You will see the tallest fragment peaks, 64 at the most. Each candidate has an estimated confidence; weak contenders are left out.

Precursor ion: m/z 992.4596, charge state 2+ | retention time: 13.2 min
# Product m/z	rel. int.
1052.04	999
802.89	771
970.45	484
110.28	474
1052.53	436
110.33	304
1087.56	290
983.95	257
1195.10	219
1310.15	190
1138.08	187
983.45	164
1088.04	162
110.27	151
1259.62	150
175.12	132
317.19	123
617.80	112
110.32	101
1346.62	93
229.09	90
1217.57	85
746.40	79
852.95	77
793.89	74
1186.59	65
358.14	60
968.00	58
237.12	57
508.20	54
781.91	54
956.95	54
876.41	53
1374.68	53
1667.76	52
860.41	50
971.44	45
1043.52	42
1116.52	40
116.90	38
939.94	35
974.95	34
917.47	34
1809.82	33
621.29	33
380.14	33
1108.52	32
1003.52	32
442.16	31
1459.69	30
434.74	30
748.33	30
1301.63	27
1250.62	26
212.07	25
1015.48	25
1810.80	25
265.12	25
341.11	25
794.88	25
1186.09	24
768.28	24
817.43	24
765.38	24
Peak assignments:
y(1) 175.12
y(3) 317.19
y(6) 748.33
y(7) 876.41
y(10) 2+ 617.80
y(13) 2+ 802.89
y(14) 2+ 860.41
b(2) 265.12
b(3) 380.14
b(4) 508.20
b(5) 621.29
b(9) 1108.52
b(13) 1667.76
b(15) 1809.82
y(8)-NH3 1015.48
y(9)-NH3 1116.52
y(10)-NH3 1217.57
y(11)-NH3 1346.62
y(12)-NH3 1459.69
y(13)-H2O 2+ 793.89
a(2) 237.12
parent-H2O 2+ 983.45
parent-NH3 2+ 983.95
Best hit: TYDQIETTRQC[+71.0371]QEAAR (fair, 70%)
Precursor neutral mass: 1982.905 Da

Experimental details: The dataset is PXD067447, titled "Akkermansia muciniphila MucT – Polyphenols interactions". Organism(s): Akkermansia muciniphila ATCC BAA-835. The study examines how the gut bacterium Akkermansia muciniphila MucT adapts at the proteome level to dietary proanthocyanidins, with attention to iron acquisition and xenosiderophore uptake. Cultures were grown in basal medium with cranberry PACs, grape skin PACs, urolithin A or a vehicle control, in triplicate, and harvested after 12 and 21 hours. Conditions of this sample: strain: MucT (ATCC BAA-835); material: cells; medium: basal medium; treatment: vehicle control; time: 12 h. Proteolytic enzyme: trypsin. The measurements used Orbitrap Exploris 480 as the mass spectrometer and HCD for fragmentation.